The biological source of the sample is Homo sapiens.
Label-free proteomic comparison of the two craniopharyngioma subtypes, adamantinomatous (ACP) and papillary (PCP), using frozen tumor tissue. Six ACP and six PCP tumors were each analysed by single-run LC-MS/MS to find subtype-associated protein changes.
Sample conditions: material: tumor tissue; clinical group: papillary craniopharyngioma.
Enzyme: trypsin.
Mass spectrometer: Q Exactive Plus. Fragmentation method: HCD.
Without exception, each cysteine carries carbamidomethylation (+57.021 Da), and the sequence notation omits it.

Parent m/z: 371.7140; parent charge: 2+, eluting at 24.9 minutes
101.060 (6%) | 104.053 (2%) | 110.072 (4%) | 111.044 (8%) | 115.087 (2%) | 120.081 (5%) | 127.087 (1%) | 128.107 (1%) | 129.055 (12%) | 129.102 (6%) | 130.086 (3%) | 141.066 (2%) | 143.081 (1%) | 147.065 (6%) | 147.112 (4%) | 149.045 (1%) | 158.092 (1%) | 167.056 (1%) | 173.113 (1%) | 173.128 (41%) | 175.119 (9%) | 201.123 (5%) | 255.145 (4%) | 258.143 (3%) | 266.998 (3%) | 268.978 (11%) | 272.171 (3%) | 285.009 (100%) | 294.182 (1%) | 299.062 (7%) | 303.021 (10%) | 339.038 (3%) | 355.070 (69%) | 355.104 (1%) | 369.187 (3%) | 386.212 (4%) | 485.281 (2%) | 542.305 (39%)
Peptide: TVVGNPR
Certainty: good, 90%
Alternative assignments: TVGVNPR, speculative, 5%
These differ by one swap of neighbours.
Molecular formula: C31H55N11O10; Monoisotopic mass: 741.4133 Da; Error: +0.1 ppm; Share of listed intensity explained: 28%; Bonds covered: 4 of 6; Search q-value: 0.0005; Source protein: Transmembrane 9 superfamily member 1 (TM9SF1, O15321); Residues: 2-8; Observed mass: 741.413 Da
Ion assignments, assuming the first: 175.119 y(1); 272.171 y(2); 386.212 y(3); 542.305 y(5); 201.123 b(2); 158.092 y(1)-NH3; 255.145 y(2)-NH3; 369.187 y(3)-NH3; 173.128 a(2)